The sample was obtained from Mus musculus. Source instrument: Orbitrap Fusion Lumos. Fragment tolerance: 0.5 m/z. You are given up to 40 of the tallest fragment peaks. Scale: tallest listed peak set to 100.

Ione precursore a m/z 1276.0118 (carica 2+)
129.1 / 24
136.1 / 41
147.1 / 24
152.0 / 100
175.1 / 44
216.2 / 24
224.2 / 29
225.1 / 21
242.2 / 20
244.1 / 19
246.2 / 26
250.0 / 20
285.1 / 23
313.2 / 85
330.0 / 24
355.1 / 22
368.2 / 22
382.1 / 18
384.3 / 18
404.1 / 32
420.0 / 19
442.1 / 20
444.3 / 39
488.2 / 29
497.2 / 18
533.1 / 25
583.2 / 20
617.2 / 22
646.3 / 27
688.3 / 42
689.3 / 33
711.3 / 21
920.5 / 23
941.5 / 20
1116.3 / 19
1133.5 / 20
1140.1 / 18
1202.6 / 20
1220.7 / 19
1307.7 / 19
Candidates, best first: unidentified